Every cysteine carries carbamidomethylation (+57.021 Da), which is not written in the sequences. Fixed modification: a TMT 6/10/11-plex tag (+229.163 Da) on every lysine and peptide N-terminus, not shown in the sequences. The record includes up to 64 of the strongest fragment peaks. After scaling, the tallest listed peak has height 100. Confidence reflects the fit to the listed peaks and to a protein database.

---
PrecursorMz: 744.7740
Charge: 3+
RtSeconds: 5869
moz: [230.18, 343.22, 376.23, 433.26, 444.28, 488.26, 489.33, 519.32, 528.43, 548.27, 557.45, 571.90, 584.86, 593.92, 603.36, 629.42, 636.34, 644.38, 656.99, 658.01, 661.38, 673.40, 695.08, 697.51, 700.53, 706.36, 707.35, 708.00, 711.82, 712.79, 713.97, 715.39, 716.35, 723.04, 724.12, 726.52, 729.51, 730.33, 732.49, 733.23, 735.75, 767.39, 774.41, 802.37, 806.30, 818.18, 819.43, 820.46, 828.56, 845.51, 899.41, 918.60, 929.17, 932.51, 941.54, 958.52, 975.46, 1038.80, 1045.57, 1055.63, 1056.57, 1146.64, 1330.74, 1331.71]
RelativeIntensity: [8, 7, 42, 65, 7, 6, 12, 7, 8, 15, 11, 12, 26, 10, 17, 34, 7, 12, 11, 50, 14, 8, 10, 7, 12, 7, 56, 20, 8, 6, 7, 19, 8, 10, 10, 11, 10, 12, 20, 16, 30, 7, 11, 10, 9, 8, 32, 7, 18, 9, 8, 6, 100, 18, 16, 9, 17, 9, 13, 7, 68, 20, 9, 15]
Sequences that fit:
1) TVLDLQSSLAGVSENLK [near certain]
PTMs: only the fixed ones
Chemical formula: C92[13C]8H172N22[15N]2O32
Calculated mass: 2231.2779 Da
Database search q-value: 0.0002
Taxon: Homo sapiens
Observed mass: 2231.300 Da
Assignments: y1 at 376.23, y7^2+ at 488.26, y2 at 489.33, b8-H2O^2+ at 528.43, b9-H2O^2+ at 584.86, b9^2+ at 593.92, y3 at 603.36, b10^2+ at 629.42, b11^2+ at 658.01, b12^2+ at 707.35, y4-NH3 at 715.39, y4-NH3 isotope at 716.35, y4 at 732.49, y5-NH3 at 802.37, y5 at 819.43, y5 isotope at 820.46, y14^2+ at 845.51, b6 at 899.41, y6 at 918.60, b16^2+ at 929.17, y7-NH3 or a7 at 958.52, y7 at 975.46, b8-H2O at 1055.63

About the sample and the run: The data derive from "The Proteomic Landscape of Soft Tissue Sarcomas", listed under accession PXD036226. Biological source: Homo sapiens. Sample conditions: material: formalin-fixed paraffin-embedded tumour tissue; clinical group: soft tissue sarcoma; mixed: 10 sarcoma patient samples plus pooled reference; fraction: high-pH fraction 05. The peptides come from proteins digested with trypsin. Precursors were fragmented using CID; instrument: Orbitrap Fusion Lumos. The fragment scans are low resolution (about ±0.5 m/z).